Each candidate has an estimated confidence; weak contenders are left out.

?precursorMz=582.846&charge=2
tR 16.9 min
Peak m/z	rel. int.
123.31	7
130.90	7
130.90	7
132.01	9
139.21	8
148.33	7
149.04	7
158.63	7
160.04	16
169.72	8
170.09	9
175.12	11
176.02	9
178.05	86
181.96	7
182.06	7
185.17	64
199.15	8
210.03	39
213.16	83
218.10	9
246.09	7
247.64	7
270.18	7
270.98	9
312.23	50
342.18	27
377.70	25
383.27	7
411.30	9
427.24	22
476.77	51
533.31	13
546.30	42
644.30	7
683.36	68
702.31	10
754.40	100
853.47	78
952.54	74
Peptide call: VIVVAHGNSLR, probability 0.99
Mods: none
Bonds covered: 7 of 10
Precursor neutral mass: 1163.677 Da
Residues the ladder does not order: G7-L10
What each peak is: y1 175.12, a2 185.17, VV internal 199.15, b2 213.16, VVA internal 270.18, b3 312.23, y6 2+ 342.18, y7 2+ 377.70, IVVA internal 383.27, b4 411.30, y8 2+ 427.24, y9 2+ 476.77, y10 2+ 533.31, y5 546.30, y6 683.36, y7 754.40, y8 853.47, y9 952.54

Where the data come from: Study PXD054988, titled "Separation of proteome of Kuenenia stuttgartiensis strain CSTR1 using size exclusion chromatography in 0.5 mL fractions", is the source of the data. The sample is from Candidatus Kuenenia stuttgartensis. Sample conditions: run type: fraction series; strain: CSTR1; material: cell extract; extract: size exclusion fraction F18 (0.5 mL); fraction: F18. Protease: trypsin. Acquired on Orbitrap Fusion with HCD.